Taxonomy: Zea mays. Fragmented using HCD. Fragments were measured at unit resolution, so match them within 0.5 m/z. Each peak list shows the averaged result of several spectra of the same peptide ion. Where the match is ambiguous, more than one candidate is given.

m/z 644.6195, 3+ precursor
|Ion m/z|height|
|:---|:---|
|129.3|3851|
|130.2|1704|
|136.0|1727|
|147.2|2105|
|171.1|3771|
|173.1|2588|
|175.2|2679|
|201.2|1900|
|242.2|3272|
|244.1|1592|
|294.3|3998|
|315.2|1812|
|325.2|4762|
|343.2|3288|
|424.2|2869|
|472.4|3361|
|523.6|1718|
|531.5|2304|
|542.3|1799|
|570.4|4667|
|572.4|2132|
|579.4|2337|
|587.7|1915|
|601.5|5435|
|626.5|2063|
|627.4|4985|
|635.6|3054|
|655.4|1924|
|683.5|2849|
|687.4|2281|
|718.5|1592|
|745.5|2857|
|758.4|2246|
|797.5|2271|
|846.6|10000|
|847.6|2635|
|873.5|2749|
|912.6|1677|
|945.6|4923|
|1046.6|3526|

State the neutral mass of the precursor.
The m/z less the proton mass (1.00728), all multiplied by 3, is 1930.837 Da.

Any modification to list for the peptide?
Yes, the peptide bears oxidation on M10.

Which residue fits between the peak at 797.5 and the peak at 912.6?
The spacing of 115.1 matches aspartate (D), whose residue mass is 115.0.

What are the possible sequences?
ASRPSALNDM(+15.99)DADYDFK, 99%

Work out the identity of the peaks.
{"y1 +K": 147.2, "y2 +F": 294.3, "y4 +YD": 572.4, "y5 +D": 687.4, "y6 +A": 758.4, "y7 +D": 873.5, "b3 +ASR": 315.2, "b6 +PSA": 570.4, "b7 +L": 683.5, "b8 +N": 797.5, "b9 +D": 912.6, "b11^2 +M(+15.99)D": 587.7, "a7": 655.4, "immonium Y": 136.0}

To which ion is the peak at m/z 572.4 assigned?
m/z 572.4 is due to y4, that is, the last 4 residues (YDFK), charge 1+.